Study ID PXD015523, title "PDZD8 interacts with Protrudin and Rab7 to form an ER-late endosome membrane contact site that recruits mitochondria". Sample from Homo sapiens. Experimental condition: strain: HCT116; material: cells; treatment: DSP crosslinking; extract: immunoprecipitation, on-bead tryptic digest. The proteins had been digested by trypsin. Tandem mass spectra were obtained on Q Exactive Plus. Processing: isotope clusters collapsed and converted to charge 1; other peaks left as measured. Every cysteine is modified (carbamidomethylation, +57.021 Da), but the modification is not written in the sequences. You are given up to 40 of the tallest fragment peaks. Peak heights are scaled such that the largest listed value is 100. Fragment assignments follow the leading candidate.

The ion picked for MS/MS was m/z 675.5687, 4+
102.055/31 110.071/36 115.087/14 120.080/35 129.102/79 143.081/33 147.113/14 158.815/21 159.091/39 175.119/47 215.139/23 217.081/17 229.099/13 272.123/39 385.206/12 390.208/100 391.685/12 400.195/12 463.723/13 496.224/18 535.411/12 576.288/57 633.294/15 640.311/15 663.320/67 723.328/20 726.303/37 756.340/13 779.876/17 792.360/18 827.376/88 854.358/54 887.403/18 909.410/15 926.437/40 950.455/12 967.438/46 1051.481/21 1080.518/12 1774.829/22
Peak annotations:
175.119  y1
390.208  y4
576.288  y5
663.320  y6
792.360  y7
1051.481  y10
887.403  y17^2
496.224  b4
756.340  b6
827.376  b7
926.437  b8
463.723  b8^2
909.410  b8-17
217.081  int. SE
102.055  imm E
110.071  imm H
159.091  imm W
Rank 1: N(-nh3)NRQPYAVSELAGHQTSAESWGTGR
Chance of being right: 0.15
Also possible: NN(-nh3)RQPYAVSELAGHQTSAESWGTGR, probability 0.15; NNRQ(-nh3)PYAVSELAGHQTSAESWGTGR, probability 0.10
The site of the modification is ambiguous.
Measured neutral mass: 2698.246 Da